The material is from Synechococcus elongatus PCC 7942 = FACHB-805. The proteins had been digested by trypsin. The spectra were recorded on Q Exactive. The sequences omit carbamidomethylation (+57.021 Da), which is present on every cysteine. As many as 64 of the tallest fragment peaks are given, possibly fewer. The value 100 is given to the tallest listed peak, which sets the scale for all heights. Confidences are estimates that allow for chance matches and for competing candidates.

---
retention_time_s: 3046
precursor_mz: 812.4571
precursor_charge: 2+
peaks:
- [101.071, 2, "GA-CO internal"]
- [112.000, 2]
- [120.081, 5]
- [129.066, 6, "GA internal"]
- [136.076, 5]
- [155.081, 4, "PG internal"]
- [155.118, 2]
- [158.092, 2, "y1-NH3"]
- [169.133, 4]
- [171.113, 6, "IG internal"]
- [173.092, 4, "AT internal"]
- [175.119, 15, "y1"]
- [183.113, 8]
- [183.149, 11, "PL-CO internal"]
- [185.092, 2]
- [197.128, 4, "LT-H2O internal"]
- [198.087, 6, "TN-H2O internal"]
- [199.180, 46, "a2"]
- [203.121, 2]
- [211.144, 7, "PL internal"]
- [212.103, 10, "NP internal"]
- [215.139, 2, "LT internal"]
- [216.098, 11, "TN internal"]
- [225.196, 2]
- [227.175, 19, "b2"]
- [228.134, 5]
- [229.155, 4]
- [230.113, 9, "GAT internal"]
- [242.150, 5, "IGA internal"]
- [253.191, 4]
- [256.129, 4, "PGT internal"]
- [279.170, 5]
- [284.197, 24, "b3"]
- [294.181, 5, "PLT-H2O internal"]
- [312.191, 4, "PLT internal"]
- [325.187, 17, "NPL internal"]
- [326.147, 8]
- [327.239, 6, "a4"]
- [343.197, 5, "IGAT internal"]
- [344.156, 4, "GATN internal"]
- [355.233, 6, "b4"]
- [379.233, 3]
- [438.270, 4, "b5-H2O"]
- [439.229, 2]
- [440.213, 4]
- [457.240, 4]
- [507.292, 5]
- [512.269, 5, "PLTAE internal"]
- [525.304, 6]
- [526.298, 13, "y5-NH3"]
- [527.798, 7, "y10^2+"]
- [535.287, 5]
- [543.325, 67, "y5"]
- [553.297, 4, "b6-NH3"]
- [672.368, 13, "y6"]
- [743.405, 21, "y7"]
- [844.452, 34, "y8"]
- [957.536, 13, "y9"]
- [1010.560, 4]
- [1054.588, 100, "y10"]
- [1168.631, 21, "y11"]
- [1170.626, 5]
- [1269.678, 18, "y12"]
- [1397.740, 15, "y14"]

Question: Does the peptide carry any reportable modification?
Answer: None to report.

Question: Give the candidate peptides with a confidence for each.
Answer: LIGATNPLTAEPGTIR
How sure: 99%

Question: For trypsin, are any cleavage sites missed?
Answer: No, none.

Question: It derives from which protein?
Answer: Nucleoside diphosphate kinase (ndk, P50590), residues 87 to 102.

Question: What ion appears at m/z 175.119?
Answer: The peak at m/z 175.119 is y1: the last residue (R), charge 1+.

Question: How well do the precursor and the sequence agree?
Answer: Using the theoretical m/z of 812.4569, one obtains an error of +0.3 ppm.